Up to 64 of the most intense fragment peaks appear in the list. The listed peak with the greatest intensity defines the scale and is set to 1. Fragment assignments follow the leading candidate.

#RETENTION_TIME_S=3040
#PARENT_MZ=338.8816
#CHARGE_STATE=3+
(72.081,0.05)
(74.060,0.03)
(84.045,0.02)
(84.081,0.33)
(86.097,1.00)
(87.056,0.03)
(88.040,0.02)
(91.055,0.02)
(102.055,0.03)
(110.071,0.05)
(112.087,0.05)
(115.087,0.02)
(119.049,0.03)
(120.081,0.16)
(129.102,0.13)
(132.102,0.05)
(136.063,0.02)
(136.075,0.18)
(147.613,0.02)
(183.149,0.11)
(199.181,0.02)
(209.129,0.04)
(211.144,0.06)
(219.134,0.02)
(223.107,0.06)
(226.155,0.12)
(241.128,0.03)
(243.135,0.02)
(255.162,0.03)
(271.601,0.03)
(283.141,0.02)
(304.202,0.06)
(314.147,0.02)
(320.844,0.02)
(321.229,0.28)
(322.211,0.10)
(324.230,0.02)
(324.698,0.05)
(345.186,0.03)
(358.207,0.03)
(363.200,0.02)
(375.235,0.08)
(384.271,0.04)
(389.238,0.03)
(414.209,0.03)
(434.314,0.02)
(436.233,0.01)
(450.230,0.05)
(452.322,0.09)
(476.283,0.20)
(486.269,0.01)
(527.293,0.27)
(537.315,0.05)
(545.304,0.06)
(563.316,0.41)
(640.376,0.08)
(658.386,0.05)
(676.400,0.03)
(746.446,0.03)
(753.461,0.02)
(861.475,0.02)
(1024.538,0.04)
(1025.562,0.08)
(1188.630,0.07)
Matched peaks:
74.060 Imm-T
84.081 Imm-K-NH3
86.097 Imm-L/I
112.087 Imm-R-NH3
132.102 y1
183.149 internal PI-CO
209.129 b2-NH3
211.144 internal PI
219.134 y2
226.155 b2
321.229 b3-H2O
322.211 b3-NH3
324.230 internal PIL
345.186 internal STR
358.207 y3-NH3
375.235 y3
434.314 b4-H2O
452.322 b4
476.283 y4
545.304 y5-H2O
563.316 y5
658.386 y6-H2O
676.400 y6
Peptide candidates: {"KPILSTRSL": "very strong"}
Chemical formula: C45H83N13O13
Calculated mass: 1013.6233 Da
Precursor error: -0.4 ppm
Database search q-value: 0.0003
Source protein: Proteasome assembly chaperone 1 (PSMG1, O95456)
Species: Homo sapiens
Measured neutral mass: 1013.623 Da

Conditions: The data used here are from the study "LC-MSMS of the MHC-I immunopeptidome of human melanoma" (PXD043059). Species sampled: Homo sapiens. Proteolytic digestion was not part of the sample preparation. What were the spectra measured on? orbitrap.